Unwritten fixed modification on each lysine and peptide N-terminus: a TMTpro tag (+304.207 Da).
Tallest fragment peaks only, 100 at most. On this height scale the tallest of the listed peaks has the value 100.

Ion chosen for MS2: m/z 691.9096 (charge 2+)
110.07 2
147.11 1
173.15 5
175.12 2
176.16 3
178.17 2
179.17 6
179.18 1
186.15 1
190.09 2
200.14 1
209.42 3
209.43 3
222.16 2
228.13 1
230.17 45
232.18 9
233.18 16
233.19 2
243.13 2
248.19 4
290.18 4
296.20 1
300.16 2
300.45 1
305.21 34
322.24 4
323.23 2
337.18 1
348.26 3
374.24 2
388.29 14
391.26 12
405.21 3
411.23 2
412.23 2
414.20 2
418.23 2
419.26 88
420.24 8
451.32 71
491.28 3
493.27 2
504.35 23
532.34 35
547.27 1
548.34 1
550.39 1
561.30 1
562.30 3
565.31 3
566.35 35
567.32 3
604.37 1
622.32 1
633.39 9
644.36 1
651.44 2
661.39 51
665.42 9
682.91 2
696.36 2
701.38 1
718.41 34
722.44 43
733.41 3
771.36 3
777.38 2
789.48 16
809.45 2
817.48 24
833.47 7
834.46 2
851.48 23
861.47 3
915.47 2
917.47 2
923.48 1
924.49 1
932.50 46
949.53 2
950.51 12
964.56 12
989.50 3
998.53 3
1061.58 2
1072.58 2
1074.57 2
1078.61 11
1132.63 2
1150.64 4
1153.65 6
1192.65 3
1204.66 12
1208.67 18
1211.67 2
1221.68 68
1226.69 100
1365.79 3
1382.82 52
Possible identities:
1. NIEGVDK (99%)
Mods: only the fixed ones; Molecular formula: C48[13C]14H105N11[15N]4O19; Theoretical neutral mass: 1381.8062 Da; Mass error: -1.1 ppm; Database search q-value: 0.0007; Taxon: Homo sapiens; Observed mass: 1381.805 Da
Interpreted peaks: 419.26: b1, 451.32: y1, 1382.82: prec, 661.39: b3, 932.50: b6, 722.44: y4, 566.35: y2, 532.34: b2, 718.41: b4, 305.21: tag ion, 817.48: b5, 504.35: a2, 851.48: y5, 789.48: a5, 964.56: y6, 391.26: a1, 665.42: y3, 633.39: a3, 833.47: y5-18, 300.16: internal IEG, 682.91: prec-18^2, 834.46: y5-17, 915.47: b6-17, 243.13: internal IE, 644.36: b3-17, 701.38: b4-17, 548.34: y2-18

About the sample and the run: The biological material was derived from Homo sapiens. Proteins were proteolysed with trypsin. The instrument in this experiment was Q Exactive HF-X. Fragments with a clear isotope pattern were recalculated as singly charged ions.